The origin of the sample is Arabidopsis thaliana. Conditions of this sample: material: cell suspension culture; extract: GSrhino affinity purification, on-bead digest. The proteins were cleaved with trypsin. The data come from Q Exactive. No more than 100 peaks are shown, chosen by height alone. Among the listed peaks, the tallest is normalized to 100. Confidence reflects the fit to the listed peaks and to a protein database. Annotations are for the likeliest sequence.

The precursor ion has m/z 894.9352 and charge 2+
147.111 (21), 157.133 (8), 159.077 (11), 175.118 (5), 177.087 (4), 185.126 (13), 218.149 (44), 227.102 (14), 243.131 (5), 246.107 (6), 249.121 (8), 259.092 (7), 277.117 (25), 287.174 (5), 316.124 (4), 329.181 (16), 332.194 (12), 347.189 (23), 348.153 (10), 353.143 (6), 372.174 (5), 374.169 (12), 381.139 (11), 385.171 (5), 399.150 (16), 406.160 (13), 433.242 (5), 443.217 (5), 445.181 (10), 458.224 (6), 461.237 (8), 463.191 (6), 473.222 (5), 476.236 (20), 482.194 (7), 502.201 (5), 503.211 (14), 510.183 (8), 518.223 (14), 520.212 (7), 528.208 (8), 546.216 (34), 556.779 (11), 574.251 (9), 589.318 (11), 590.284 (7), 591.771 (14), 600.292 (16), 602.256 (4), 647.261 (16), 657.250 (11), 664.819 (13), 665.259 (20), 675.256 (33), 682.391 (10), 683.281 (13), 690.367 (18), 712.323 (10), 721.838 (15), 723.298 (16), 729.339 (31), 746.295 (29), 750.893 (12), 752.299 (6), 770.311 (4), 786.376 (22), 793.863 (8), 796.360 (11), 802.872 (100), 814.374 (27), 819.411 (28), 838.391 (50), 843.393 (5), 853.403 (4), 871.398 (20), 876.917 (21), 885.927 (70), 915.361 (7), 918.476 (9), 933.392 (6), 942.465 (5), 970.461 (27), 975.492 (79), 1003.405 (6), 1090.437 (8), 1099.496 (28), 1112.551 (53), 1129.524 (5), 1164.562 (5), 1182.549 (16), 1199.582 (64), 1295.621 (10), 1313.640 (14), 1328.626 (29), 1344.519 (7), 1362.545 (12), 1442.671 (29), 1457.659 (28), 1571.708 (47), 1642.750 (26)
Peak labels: 147.111 -> y1 +K; 218.149 -> y2 +A; 347.189 -> y3 +E; 476.236 -> y4 +E; 589.318 -> y5 +L; 690.367 -> y6 +T; 819.411 -> y7 +E; 918.476 -> y8 +V; 975.492 -> y9 +G; 1112.551 -> y10 +H; 556.779 -> y10^2; 1199.582 -> y11 +S; 600.292 -> y11^2; 1328.626 -> y12 +E; 664.819 -> y12^2; 1457.659 -> y13 +E; 729.339 -> y13^2; 802.872 -> y14^2 +F; 838.391 -> y15^2 +A; 185.126 -> b2 +LA; 332.194 -> b3 +F; 461.237 -> b4 +E; 590.284 -> b5 +E; 814.374 -> b7 +SH; 871.398 -> b8 +G; 970.461 -> b9 +V; 1099.496 -> b10 +E; 1313.640 -> b12 +TL; 1442.671 -> b13 +E; 721.838 -> b13^2; 1571.708 -> b14 +E; 786.376 -> b14^2; 1642.750 -> b15 +A; 329.181 -> y3-H2O; 458.224 -> y4-H2O; 793.863 -> y14-H2O^2; 796.360 -> b7-H2O; 1182.549 -> b11-H2O; 591.771 -> b11-H2O^2; 1295.621 -> b12-H2O; 157.133 -> a2; 433.242 -> a4; 843.393 -> a8; 942.465 -> a9; 885.927 -> parent-H2O^2; 243.131 -> internal-LE; 249.121 -> internal-FE-CO; 259.092 -> internal-EE; 277.117 -> internal-FE; 348.153 -> internal-AFE; 372.174 -> internal-LEE; 406.160 -> internal-FEE; 473.222 -> internal-ETLE
Peptide: LAFEESHGVETLEEAK [99%]
Elemental formula: C78H121N19O29
Calculated monoisotopic mass: 1787.8578 Da
Precursor mass error: -1.1 ppm
Matched intensity: 71%
Neutral mass: 1787.856 Da